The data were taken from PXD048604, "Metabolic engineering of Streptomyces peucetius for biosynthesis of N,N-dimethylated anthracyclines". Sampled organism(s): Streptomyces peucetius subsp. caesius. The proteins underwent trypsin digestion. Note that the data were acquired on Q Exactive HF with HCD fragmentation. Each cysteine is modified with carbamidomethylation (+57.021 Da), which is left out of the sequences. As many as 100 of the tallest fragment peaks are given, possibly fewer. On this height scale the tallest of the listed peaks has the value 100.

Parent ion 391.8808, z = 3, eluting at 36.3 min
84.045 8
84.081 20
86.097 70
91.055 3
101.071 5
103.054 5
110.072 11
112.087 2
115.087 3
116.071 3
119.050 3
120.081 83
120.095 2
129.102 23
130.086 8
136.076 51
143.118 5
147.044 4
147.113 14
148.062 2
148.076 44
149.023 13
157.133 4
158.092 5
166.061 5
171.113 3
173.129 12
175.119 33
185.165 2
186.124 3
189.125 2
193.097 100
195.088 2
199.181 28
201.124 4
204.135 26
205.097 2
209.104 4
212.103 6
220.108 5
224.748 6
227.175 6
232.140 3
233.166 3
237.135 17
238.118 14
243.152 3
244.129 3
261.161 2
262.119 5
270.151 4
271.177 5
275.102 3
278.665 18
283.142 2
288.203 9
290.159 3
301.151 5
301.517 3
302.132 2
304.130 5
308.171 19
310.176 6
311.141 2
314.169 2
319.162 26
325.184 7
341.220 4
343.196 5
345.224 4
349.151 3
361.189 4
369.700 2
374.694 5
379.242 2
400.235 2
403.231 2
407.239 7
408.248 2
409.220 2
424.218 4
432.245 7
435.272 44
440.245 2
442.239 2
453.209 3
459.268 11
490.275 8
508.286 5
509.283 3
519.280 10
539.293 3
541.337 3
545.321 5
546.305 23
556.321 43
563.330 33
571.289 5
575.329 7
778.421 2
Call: VHAVTFSLN(deam)GK
Match probability: 99%
Precursor mass error: +1.4 ppm; Explained intensity: 34%; Backbone bonds with an ion: 9 of 10; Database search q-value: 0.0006; Measured neutral mass: 1172.621 Da; Residues whose order the peaks leave open: V1-H2
Ion assignments: y_1 = 147.113, y_2 = 204.135, y_3 = 319.162, y_4 = 432.245, y_5 = 519.280, b_2 = 237.135, b_3 = 308.171, b_4 = 407.239, b_5 = 508.286, y_1-H2O = 129.102, y_1-NH3 = 130.086, y_2-H2O = 186.124, y_3-H2O = 301.151, y_3-NH3 = 302.132, b_3-H2O = 290.159, b_5-H2O = 490.275, a_4 = 379.242, int(HAVT) = 409.220, immonium K-NH3 = 84.081, immonium L/I = 86.097, immonium H = 110.072, immonium F = 120.081